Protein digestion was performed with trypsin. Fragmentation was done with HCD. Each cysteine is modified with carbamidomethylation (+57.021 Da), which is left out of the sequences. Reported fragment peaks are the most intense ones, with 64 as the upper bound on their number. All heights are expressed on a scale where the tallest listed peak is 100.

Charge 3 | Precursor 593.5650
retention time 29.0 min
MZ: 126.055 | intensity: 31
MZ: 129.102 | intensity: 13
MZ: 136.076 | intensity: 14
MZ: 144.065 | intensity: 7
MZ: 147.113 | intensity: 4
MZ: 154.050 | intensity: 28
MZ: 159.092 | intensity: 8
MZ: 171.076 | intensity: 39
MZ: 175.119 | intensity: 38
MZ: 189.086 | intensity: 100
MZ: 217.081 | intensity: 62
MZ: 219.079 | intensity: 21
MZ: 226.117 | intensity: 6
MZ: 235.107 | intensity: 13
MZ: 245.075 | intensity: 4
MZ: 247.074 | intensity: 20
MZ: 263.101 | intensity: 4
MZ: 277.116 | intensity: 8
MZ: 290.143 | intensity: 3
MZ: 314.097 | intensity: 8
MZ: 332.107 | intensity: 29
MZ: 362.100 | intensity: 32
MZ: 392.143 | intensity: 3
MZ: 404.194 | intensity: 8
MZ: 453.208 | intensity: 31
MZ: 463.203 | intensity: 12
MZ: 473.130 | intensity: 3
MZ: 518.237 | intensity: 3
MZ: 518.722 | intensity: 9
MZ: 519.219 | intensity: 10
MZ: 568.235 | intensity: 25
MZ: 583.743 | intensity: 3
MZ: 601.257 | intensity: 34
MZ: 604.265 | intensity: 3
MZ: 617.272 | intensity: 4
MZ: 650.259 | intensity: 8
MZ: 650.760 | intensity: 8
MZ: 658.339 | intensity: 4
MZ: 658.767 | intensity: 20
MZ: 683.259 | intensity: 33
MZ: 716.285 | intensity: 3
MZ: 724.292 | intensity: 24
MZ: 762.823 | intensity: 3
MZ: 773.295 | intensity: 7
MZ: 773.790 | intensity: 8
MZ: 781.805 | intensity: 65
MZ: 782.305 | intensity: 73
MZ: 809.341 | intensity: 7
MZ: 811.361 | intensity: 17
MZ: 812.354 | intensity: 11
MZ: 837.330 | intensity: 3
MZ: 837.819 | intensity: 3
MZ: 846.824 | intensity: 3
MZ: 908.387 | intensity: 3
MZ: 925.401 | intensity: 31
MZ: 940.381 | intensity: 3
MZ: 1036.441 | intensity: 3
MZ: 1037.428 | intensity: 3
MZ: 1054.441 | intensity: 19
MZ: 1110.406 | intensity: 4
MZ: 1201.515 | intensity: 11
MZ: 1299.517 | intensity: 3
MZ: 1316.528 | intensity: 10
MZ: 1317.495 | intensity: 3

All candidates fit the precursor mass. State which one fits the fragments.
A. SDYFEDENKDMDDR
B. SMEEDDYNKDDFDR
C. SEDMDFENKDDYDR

C - SEDMDFENKDDYDR.

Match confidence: near certain
Annotation: y1 +R (175.119), y2 +D (290.143), y3 +Y (453.208), y4 +D (568.235), y5 +D (683.259), y6 +K (811.361), y7 +N (925.401), y7²⁺ (463.203), y8 +E (1054.441), y9 +F (1201.515), y9²⁺ (601.257), y10 +D (1316.528), y10²⁺ (658.767), y11²⁺ +M (724.292), y12²⁺ +D (781.805), b2 +SE (217.081), b3 +D (332.107), y8-H2O (1036.441), y8-H2O²⁺ (518.722), y10-NH3 (1299.517), y10-NH3²⁺ (650.259), y12-NH3²⁺ (773.295), y13-H2O²⁺ (837.330), y13-NH3²⁺ (837.819), b3-H2O (314.097), a2 (189.086), int(DM-CO) (219.079), int(DF-CO) (235.107), int(ED) (245.075), int(DM) (247.074), int(DF) (263.101), int(FE) (277.116), int(DMD) (362.100), int(DFE) (392.143), imm. Y (136.076), y8-H2O²⁺ M+1 (519.219), y10-NH3²⁺ M+1 (650.760), y12-NH3²⁺ M+1 (773.790), y12²⁺ M+1 (782.305)